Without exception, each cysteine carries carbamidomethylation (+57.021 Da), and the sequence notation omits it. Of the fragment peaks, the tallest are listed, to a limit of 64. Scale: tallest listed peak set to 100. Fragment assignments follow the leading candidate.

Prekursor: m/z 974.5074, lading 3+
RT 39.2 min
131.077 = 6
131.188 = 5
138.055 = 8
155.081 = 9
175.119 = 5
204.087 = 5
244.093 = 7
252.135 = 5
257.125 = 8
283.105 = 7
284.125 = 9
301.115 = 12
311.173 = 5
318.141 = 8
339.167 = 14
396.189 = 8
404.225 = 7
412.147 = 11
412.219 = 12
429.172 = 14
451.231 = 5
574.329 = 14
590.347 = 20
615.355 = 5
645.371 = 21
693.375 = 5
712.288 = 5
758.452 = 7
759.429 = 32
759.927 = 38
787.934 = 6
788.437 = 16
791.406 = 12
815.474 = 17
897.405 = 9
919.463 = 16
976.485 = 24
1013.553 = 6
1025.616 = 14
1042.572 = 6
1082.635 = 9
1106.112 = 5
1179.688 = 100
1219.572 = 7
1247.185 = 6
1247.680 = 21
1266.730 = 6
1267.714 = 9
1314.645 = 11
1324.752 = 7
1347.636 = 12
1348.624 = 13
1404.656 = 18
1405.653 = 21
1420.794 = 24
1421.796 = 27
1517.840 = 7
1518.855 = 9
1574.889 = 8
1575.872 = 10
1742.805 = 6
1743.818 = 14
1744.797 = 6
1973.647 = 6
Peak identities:
- y1 +R, 175.119
- y4 +TGA, 404.225
- y6 +GL, 574.329
- y7 +A, 645.371
- y8 +I, 758.452
- y9 +G, 815.474
- y11 +PL, 1025.616
- y12 +G, 1082.635
- y13 +P, 1179.688
- y13²⁺, 590.347
- y14 +S, 1266.730
- y16 +PG, 1420.794
- y17 +P, 1517.840
- y17²⁺, 759.429
- y18 +G, 1574.889
- y18²⁺, 787.934
- y28²⁺, 1247.185
- b3 +GDA, 244.093
- b4 +G, 301.115
- b5 +Q, 429.172
- b8 +PGE, 712.288
- b10 +KG, 897.405
- b14, 1219.572
- b15 +Q, 1347.636
- b16 +G, 1404.656
- b20, 1742.805
- b4-H2O, 283.105
- b5-NH3, 412.147
- internal-PG, 155.081
- internal-GPP, 252.135
- internal-AGQ, 257.125
- internal-PGE, 284.125
- internal-PPGS, 339.167
- internal-PGSPG, 396.189
- internal-PGEK, 412.219
- internal-PPGAQ, 451.231
- y17²⁺ 13C, 759.927
- b16 13C, 1405.653
- y16 13C, 1421.796
- y17 13C, 1518.855
Peptide call: GDAGQPGEKGPPGAQGPPGSPGPLGIAGLTGAR (0.99)
Mods: none; Chemical formula: C125H201N39O42; Mass error: +7.3 ppm; Share of listed intensity explained: 71%; Cleavages seen: 19 of 32; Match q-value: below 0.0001; Protein: Collagen alpha-1(III) chain (Col3a1, P08121); Protein positions: 923-955; Residues whose order the peaks leave open: G1-A3, P6-E8, K9-G10, P11-A14, P18-G19, P23-L24, G28-L29, T30-A32

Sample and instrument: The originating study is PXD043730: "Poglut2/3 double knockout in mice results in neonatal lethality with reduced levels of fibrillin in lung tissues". The sample material stems from Mus musculus. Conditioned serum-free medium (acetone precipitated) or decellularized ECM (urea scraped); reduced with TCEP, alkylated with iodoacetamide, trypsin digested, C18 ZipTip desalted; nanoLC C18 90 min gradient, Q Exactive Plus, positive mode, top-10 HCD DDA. Enzyme used for proteolysis: trypsin. Ions fragmented via HCD.